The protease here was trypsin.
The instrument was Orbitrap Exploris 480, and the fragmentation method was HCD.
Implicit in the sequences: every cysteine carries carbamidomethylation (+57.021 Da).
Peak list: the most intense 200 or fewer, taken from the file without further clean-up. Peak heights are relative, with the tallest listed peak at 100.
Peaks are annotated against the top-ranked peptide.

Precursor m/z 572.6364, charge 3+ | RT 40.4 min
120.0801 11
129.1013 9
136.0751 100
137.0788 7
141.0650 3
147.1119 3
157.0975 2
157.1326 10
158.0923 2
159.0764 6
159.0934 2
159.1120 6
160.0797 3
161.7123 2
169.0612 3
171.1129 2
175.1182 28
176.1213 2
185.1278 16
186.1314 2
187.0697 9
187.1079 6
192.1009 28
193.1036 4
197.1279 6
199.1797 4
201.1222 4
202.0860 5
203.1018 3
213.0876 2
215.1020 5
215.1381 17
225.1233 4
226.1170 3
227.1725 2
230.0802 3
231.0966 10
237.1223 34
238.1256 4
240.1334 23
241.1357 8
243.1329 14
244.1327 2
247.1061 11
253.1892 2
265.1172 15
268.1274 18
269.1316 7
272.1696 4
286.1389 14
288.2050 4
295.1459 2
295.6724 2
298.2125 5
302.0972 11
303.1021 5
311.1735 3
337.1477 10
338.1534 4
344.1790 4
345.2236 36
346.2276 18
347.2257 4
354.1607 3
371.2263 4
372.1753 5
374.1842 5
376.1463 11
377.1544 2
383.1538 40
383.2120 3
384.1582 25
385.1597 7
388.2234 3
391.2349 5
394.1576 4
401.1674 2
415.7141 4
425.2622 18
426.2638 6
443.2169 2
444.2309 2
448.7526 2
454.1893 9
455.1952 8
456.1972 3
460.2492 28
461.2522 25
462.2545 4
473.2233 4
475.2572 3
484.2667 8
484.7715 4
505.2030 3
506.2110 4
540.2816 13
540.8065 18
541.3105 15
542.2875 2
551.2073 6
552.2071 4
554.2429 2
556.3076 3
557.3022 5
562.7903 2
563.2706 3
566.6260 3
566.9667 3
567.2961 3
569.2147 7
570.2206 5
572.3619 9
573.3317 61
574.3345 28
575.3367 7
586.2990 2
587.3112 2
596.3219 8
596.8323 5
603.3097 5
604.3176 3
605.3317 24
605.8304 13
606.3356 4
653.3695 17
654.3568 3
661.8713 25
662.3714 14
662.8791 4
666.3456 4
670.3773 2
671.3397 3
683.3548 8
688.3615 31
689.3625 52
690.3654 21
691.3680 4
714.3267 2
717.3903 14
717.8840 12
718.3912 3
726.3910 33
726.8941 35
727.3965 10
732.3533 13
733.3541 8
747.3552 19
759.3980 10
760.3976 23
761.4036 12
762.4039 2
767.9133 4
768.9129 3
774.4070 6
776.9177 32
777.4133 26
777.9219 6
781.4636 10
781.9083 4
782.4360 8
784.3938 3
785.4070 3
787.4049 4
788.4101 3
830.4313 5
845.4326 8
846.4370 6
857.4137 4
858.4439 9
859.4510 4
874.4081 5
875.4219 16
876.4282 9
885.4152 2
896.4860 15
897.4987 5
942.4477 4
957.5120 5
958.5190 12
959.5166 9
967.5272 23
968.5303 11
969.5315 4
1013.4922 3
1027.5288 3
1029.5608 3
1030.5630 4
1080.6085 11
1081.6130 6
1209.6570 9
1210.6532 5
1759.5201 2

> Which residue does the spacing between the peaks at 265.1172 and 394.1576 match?
The two peaks differ by 129.0404; this matches glutamate (E), residue mass 129.0426.

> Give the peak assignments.
175.1182 is y1, 288.2050 is y2, 425.2622 is y3, 540.2816 is y4, 653.3695 is y5, 781.4636 is y6, 391.2349 is y6++, 896.4860 is y7, 448.7526 is y7++, 967.5272 is y8, 484.2667 is y8++, 1080.6085 is y9, 540.8065 is y9++, 1209.6570 is y10, 605.3317 is y10++, 661.8713 is y11++, 726.3910 is y12++, 776.9177 is y13++, 265.1172 is b2, 394.1576 is b3, 158.0923 is y1-NH3, 475.2572 is y8-H2O++, 596.3219 is y10-H2O++, 717.3903 is y12-H2O++, 767.9133 is y13-H2O++, 247.1061 is b2-H2O, 376.1463 is b3-H2O, 237.1223 is a2, 566.6260 is parent-H2O+++, 858.4439 is parent++, 344.1790 is int(TEI), 372.1753 is int(EIE), 473.2233 is int(TEIE), 136.0751 is immonium Y, 137.0788 is immonium Y 13C, 176.1213 is y1 13C, 238.1256 is a2 13C, 426.2638 is y3 13C, 484.7715 is y8++ 13C, 541.3105 is y9++ 13C, 605.8304 is y10++ 13C, 606.3356 is y10++ 13C2, 662.3714 is y11++ 13C, 662.8791 is y11++ 13C2, 726.8941 is y12++ 13C, 727.3965 is y12++ 13C2, 777.4133 is y13++ 13C, 777.9219 is y13++ 13C2, 968.5303 is y8 13C, 969.5315 is y8 13C2, 1081.6130 is y9 13C, 1210.6532 is y10 13C

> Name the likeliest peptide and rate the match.
YTEIELADKIDHLR, 99%

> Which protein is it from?
Xaa-Pro aminopeptidase app-1 (app-1, O44750), residues 354 to 367.

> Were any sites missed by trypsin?
1 missed: after K9.